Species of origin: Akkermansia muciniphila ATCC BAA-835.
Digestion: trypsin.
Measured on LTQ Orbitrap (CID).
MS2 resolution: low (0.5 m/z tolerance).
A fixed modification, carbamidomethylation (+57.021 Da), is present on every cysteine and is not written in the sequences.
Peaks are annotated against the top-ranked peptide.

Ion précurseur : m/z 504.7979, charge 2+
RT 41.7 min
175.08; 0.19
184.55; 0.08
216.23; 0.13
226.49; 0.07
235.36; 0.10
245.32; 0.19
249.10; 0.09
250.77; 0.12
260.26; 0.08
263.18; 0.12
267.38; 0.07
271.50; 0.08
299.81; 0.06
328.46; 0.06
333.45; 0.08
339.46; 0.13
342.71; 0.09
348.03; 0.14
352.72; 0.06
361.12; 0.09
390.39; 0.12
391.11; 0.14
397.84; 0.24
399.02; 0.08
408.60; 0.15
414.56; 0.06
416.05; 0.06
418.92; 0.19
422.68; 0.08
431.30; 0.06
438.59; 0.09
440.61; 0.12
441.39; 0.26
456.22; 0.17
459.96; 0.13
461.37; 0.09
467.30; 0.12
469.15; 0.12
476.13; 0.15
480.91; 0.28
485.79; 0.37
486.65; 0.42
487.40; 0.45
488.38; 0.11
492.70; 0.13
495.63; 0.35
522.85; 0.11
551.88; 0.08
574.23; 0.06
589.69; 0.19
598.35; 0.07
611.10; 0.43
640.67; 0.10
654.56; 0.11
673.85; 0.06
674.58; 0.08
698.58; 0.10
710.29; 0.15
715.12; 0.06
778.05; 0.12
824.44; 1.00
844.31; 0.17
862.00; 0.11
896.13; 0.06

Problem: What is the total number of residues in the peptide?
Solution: The peptide is 10 residues long.

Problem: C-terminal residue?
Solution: Lysine [K].

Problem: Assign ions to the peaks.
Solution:
ion	m/z
y5+	611.10
y6+ +V	710.29
y8+ +GG	824.44
b8+	715.12
b9-H2O+	844.31
a7+	574.23
precursor-H2O++	495.63

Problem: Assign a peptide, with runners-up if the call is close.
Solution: LAGGVGFLFK, probable

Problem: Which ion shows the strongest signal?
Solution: For m/z 824.44, the assignment is y8+: the last 8 residues (GGVGFLFK), charge 1+.

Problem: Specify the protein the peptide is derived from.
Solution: Dihydrolipoyl dehydrogenase (Amuc_1689, B2UM63), residues 93 to 102.